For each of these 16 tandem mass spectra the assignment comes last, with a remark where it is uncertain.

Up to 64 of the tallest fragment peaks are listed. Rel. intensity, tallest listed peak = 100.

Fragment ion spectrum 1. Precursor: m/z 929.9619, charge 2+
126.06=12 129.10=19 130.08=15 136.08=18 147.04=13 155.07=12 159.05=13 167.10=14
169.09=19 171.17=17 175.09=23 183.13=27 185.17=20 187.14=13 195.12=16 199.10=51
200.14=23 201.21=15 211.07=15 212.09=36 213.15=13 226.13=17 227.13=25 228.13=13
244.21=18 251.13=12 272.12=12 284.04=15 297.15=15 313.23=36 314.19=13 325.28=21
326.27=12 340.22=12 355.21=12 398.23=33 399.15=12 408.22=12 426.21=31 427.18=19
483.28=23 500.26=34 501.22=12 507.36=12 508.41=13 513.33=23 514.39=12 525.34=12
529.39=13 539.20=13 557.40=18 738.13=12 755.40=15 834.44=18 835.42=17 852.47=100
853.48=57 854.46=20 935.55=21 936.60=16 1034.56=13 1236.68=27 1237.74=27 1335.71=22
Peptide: TPNIVTTVT(+79.97)PPGTPPMR 75% / TPNIVTT(+79.97)VTPPGTPPMR 10% / TPNIVT(+79.97)TVTPPGTPPMR 10%
These differ only in where the modification sits.
Peak annotations, assuming the first: 171.17 a2, 175.09 y1, 199.10 b2, 313.23 b3, 398.23 a4, 408.22 b4-18, 426.21 b4, 500.26 y4, 501.22 y4 13C, 507.36 b5-18, 508.41 b5-17 or y9-18^2, 525.34 b5, 755.40 y7, 834.44 y8-18, 852.47 y8, 853.48 y8 13C, 935.55 y9-98, 936.60 y9-98 13C, 1034.56 y10-98, 1236.68 y12-98, 1335.71 y13-98

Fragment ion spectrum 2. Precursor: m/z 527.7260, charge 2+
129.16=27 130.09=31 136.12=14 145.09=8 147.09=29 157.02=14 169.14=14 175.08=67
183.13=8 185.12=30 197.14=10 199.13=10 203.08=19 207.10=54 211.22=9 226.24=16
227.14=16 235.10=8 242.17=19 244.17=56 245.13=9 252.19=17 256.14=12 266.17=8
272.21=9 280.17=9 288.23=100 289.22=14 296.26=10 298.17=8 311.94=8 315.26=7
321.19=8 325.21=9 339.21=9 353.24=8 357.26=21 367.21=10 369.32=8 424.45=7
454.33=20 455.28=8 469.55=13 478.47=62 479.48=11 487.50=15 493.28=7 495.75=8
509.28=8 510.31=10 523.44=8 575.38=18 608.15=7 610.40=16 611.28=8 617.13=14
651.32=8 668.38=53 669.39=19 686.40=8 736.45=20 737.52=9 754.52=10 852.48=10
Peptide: DSGSSS(+79.97)PLPK 65% / DSGSS(+79.97)SPLPK 20% / DSGS(+79.97)SSPLPK 10%
These differ only in where the modification sits.
Peak annotations, assuming the first: 130.09 y1-17, 147.09 y1, 175.08 a2, 185.12 b2-18, 203.08 b2, 227.14 y2-17, 242.17 b3-18, 244.17 y2, 339.21 y3-18, 357.26 y3, 454.33 y4, 455.28 y4 13C, 478.47 precursor-98^2, 610.40 y6-98, 611.28 y6-98 13C, 852.48 y8

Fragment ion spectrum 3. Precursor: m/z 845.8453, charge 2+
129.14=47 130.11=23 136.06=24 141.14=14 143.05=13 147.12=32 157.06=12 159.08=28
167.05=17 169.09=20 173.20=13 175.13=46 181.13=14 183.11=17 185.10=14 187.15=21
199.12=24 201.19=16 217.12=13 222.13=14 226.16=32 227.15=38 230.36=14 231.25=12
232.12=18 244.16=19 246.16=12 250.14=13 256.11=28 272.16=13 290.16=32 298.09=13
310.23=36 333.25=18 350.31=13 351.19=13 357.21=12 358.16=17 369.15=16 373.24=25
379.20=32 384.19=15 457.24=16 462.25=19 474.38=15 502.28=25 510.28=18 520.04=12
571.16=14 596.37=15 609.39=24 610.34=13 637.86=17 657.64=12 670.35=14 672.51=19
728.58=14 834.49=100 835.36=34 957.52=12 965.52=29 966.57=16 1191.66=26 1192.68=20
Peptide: GACST(+79.97)PEMPQFESVK 90% / GACS(+79.97)TPEMPQFESVK 10%
These differ only in where the modification sits.
Modified residues: phosphorylation on T5
Peak annotations, assuming the first: 129.14 b2, 147.12 y1, 232.12 b3, 246.16 y2, 333.25 y3, 462.25 y4, 596.37 y10^2, 609.39 y5, 610.34 y5 13C, 637.86 y11-98^2, 834.49 y7, 835.36 y7 13C, 965.52 y8, 966.57 y8 13C, 1191.66 y10, 1192.68 y10 13C

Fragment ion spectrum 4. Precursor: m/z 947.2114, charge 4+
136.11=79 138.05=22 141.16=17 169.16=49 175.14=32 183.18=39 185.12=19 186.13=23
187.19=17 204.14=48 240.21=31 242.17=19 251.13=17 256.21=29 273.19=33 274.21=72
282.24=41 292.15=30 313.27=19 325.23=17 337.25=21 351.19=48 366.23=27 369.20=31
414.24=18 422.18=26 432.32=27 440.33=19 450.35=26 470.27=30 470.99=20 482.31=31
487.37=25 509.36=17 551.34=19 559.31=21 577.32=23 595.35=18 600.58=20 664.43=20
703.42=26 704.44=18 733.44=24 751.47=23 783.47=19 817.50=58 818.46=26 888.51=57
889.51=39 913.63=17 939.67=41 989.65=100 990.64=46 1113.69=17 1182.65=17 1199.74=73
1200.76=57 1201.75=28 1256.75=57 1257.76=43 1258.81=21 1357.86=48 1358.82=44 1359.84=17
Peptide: no reliable match

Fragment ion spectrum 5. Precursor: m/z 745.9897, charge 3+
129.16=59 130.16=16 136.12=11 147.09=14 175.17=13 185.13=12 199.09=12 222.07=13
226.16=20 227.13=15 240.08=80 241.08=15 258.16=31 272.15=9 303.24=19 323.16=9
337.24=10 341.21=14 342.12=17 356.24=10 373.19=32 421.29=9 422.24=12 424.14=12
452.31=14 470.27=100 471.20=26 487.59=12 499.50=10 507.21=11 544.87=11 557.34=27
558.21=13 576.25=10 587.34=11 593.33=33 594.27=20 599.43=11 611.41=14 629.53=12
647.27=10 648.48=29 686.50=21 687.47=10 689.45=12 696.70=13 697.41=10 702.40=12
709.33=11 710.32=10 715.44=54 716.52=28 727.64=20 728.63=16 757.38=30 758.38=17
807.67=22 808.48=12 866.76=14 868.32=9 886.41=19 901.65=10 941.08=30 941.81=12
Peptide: EKT(+79.97)PSPKEEDEEAESPPEK 70% / EKTPS(+79.97)PKEEDEEAESPPEK 30%
These differ only in where the modification sits.
Peak annotations, assuming the first: 129.16 y1-18, 147.09 y1, 240.08 b2-18, 258.16 b2, 341.21 b3-98, 373.19 y3, 470.27 y4, 471.20 y4 13C, 544.87 b9-18^2, 557.34 y5, 558.21 y5 13C, 611.41 b10^2, 757.38 y7, 758.38 y7 13C, 886.41 y8, 941.08 y17-98^2

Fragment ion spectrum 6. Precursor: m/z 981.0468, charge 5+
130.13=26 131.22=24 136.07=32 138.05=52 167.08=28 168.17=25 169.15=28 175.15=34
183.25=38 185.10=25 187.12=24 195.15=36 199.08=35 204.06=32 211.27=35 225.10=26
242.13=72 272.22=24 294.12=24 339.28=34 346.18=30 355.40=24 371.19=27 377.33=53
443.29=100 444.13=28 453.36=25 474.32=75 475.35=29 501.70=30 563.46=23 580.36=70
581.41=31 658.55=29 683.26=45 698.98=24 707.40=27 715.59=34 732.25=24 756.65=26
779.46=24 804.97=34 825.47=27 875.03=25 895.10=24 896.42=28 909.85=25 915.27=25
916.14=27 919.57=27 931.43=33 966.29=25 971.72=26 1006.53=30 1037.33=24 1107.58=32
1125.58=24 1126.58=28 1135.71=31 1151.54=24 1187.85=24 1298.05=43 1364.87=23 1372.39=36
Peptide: no peptide assigned

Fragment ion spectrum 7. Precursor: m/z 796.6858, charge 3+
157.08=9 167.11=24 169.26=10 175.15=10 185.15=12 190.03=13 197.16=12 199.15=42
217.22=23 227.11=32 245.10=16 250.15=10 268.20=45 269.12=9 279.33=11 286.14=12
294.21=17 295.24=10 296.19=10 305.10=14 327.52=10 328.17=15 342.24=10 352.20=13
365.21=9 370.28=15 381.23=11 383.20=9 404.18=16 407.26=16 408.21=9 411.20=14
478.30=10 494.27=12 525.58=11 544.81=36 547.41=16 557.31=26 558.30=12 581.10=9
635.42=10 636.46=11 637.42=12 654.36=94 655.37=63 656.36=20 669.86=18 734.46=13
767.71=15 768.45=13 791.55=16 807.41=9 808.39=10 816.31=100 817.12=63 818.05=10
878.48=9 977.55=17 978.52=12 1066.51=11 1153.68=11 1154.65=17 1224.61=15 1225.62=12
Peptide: unidentified

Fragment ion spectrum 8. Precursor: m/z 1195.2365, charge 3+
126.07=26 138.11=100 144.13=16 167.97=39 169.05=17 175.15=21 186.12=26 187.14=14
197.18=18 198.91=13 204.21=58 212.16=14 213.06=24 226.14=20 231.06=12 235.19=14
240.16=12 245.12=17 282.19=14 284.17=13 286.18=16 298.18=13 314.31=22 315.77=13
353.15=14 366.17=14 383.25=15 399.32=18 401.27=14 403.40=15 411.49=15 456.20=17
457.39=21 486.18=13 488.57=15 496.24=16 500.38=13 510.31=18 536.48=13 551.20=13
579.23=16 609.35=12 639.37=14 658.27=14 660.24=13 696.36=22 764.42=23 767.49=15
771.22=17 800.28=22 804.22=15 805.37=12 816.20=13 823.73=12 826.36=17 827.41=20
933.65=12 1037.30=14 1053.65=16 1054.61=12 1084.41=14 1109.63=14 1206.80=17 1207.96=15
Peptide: no confident match

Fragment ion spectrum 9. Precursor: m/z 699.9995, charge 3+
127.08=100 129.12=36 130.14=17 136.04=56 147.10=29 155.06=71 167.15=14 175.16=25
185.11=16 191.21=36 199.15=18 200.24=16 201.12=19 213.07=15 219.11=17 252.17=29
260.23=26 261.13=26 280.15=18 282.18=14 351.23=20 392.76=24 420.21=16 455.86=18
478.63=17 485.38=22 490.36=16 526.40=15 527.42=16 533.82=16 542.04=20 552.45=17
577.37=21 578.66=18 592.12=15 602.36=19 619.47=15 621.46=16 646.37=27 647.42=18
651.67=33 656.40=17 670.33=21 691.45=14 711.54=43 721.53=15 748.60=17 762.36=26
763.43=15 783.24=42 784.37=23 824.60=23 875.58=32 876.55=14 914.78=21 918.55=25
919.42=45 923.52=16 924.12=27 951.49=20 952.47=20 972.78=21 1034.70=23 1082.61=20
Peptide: GPPPSS(+79.97)PGDHTLLANSTELK 80% / GPPPS(+79.97)SPGDHTLLANSTELK 10% / GPPPSSPGDHT(+79.97)LLANSTELK 5%
These differ only in where the modification sits.
Peak annotations, assuming the first: 127.08 a2, 129.12 y1-18, 147.10 y1, 155.06 b2, 252.17 b3, 260.23 y2, 490.36 y4, 577.37 y5, 602.36 b7-98, 691.45 y6, 748.60 y14^2, 762.36 y7, 763.43 y7 13C, 783.24 y15-98^2, 875.58 y8 or y16^2, 923.52 y18-98^2, 924.12 y17^2, 972.78 y18^2

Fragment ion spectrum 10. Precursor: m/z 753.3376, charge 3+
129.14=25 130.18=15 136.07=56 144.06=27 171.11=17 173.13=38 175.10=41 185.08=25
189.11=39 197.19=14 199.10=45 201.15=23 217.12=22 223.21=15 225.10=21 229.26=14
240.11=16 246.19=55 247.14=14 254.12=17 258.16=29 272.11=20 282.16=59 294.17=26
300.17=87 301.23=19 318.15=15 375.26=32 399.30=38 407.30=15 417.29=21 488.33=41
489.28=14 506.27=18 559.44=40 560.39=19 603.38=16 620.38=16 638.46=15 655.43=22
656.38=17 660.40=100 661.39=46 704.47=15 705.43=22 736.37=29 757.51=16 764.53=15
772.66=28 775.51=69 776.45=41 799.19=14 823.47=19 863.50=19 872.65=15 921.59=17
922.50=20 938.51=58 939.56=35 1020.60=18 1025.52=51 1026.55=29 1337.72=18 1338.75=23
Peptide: DTTVISHS(+79.97)PNTSYDTALEAR 90% / DTTVISHSPNT(+79.97)SYDTALEAR 5%
These differ only in where the modification sits.
Modified residues: phosphorylation on S8
Peak annotations, assuming the first: 136.07 imm. Y, 175.10 y1, 189.11 a2, 199.10 b2-18, 217.12 b2, 229.26 y2-17, 246.19 y2, 300.17 b3-18, 318.15 b3, 375.26 y3, 399.30 b4-18, 417.29 b4, 488.33 y4, 489.28 y4 13C, 559.44 y5, 560.39 y5 13C, 660.40 y6, 661.39 y6 13C, 736.37 b7-18, 757.51 y7-18, 772.66 y14-98^2, 775.51 y7, 776.45 y7 13C, 823.47 b8-98, 872.65 y16-98^2, 921.59 y16^2, 938.51 y8, 939.56 y8 13C, 1025.52 y9, 1026.55 y9 13C, 1337.72 y12

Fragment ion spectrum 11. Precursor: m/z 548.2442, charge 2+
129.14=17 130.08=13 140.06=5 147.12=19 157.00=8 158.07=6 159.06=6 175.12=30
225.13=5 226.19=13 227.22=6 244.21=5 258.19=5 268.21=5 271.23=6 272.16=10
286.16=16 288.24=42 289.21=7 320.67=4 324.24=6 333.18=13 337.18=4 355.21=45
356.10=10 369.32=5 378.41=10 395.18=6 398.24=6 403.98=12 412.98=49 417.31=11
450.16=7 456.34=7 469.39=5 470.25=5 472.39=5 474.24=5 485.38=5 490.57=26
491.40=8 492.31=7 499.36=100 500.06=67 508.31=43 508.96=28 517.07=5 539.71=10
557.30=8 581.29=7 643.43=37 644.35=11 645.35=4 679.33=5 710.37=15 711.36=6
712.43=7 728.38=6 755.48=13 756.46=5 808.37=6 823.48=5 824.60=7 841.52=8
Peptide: RES(+79.97)PEELR 90%
Modified residues: phosphorylation on S3
Peak annotations: 129.14 a1, 175.12 y1, 258.19 a2, 268.21 b2-18, 271.23 y2-17, 286.16 b2, 288.24 y2, 355.21 b3-98, 356.10 b3-98 13C, 417.31 y3, 499.36 precursor-98^2, 581.29 b5-98, 643.43 y5, 644.35 y5 13C, 679.33 b5, 710.37 b6-98, 711.36 b6-98 13C, 712.43 y6-98, 808.37 b6, 823.48 b7-98, 841.52 y7-98

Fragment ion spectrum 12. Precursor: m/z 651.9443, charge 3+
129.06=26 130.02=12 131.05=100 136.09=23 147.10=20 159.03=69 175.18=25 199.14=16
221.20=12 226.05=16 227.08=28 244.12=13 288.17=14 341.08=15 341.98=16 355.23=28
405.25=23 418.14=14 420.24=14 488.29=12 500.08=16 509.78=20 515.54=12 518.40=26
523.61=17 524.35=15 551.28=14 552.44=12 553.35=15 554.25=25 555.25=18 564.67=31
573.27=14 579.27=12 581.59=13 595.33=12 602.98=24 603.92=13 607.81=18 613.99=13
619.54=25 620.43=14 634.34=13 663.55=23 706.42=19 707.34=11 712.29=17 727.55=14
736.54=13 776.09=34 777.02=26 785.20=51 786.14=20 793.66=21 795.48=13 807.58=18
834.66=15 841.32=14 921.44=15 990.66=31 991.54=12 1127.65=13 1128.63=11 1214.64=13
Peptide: SAEPEQS(+79.97)HSNTSTLTER 75% / SAEPEQSHS(+79.97)NTSTLTER 20%
These differ only in where the modification sits.
Peak annotations, assuming the first: 131.05 a2, 159.03 b2, 175.18 y1, 288.17 b3, 405.25 y3, 518.40 y4, 573.27 y10^2, 607.81 y11-98^2, 706.42 y6, 707.34 y6 13C, 736.54 y13-98^2, 785.20 y13^2 or y14-98^2, 807.58 y7, 841.32 b16-98^2, 921.44 y8, 1214.64 y11-98

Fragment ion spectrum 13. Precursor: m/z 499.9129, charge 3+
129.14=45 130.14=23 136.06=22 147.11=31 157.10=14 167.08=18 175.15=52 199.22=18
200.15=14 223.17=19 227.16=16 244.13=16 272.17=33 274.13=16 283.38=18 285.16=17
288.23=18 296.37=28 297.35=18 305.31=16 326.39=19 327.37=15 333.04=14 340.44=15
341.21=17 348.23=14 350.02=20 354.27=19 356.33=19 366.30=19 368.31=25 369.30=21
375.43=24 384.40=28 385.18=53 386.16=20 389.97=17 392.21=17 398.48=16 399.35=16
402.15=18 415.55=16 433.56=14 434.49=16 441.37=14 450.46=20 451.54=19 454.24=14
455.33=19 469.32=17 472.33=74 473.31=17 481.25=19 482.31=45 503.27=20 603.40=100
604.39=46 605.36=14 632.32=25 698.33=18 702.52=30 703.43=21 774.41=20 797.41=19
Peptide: RKSDAS(+79.97)AVMSPLR 80% / RKS(+79.97)DASAVMSPLR 20%
These differ only in where the modification sits.
Peak annotations, assuming the first: 129.14 a1, 157.10 y1-18, 175.15 y1, 244.13 b4^2, 285.16 b2, 288.23 y2, 354.27 b3-18 or b6-18^2, 368.31 y3-17, 385.18 y3, 386.16 y3 13C, 455.33 y4-17, 469.32 b4-18, 472.33 y4, 473.31 y4 13C, 603.40 y5, 604.39 y5 13C, 702.52 y6

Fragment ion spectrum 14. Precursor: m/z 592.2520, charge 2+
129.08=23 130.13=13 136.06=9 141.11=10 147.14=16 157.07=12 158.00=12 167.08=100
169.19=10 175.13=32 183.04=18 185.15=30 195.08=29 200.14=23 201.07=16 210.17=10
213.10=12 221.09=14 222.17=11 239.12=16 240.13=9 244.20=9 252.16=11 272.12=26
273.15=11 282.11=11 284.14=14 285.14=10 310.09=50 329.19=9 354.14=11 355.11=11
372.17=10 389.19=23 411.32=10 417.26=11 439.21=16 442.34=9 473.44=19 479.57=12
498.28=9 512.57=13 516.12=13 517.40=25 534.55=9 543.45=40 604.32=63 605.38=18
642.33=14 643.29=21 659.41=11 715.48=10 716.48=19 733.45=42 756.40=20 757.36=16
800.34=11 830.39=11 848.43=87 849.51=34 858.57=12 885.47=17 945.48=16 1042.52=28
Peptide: AS(+79.97)PDESQTLR 99%
Modified residues: phosphorylation on S2
Peak annotations: 141.11 b2-98, 175.13 y1, 221.09 b2-18, 239.12 b2, 389.19 y3, 473.44 y8^2, 517.40 y4, 543.45 precursor-98^2, 604.32 y5, 605.38 y5 13C, 733.45 y6, 830.39 y7-18, 848.43 y7, 849.51 y7 13C, 945.48 y8

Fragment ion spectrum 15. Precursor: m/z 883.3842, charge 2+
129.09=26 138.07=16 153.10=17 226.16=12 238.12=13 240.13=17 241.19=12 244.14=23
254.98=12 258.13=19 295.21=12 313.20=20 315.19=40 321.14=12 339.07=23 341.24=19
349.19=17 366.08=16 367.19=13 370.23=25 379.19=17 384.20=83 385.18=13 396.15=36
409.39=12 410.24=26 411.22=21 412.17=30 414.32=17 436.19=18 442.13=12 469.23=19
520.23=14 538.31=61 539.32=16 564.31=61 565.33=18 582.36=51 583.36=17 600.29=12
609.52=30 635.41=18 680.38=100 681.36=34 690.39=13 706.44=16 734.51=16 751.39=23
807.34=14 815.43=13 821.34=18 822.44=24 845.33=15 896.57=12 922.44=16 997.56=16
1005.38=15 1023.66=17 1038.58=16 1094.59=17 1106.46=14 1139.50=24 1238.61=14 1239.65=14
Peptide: unassigned

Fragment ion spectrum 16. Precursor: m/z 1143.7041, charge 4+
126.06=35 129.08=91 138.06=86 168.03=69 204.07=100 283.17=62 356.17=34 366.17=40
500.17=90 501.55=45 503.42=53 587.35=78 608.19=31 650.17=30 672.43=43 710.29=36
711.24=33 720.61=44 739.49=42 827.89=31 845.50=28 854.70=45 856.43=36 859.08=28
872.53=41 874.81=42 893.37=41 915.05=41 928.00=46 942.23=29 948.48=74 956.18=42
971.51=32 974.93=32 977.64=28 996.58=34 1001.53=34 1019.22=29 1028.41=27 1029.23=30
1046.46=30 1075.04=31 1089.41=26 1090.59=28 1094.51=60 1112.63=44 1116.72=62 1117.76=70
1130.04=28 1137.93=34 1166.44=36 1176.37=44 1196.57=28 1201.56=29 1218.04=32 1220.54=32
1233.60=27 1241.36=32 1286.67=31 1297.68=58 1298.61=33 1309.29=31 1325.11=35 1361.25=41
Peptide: unknown

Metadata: organism=Mus musculus. Data acquired on Orbitrap Fusion Lumos. Fragment m/z values are accurate only to about 0.5.